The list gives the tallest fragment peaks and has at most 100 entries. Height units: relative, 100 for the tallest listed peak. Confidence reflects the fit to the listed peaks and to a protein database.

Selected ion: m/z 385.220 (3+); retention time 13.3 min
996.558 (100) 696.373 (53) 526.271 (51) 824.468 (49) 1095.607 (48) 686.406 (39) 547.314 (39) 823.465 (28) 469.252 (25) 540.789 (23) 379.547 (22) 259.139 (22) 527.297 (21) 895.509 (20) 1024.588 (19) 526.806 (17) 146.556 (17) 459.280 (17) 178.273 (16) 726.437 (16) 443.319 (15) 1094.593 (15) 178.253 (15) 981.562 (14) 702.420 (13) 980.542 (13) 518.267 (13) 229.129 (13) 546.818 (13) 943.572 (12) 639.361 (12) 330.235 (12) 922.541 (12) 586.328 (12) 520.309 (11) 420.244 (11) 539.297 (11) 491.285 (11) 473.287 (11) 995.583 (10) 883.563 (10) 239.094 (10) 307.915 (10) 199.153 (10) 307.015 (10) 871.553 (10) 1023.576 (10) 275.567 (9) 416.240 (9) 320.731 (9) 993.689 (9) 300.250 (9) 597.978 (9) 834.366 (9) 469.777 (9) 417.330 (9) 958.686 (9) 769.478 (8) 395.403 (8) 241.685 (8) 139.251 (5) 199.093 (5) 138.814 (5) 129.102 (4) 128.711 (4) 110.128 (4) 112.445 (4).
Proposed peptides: {"NTVHGLGKATR": 0.99}
Backbone bonds with an ion: 10 of 10; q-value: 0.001; Neutral mass: 1152.638 Da; Residues whose order the peaks leave open: none
What each peak is: 996.558 = c10 | 696.373 = c7 | 526.271 = c5 | 824.468 = c8 | 686.406 = z7 | 823.465 = z8 | 469.252 = c4 | 379.547 = precursor-NH3+++ | 259.139 = y2-NH3 | 895.509 = c9 | 1024.588 = z10+H | 459.280 = z4 | 702.420 = y7 | 639.361 = c6 | 922.541 = z9 | 520.309 = y10++ | 420.244 = y8++ | 1023.576 = z10 | 469.777 = y9++

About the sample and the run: Sampled organism(s): Homo sapiens. The sample: clinical group: acute myeloid leukemia; extract: HLA-bound peptides (immunoprecipitation). The workflow contained no protease digestion step. Fragmentation = EThcD.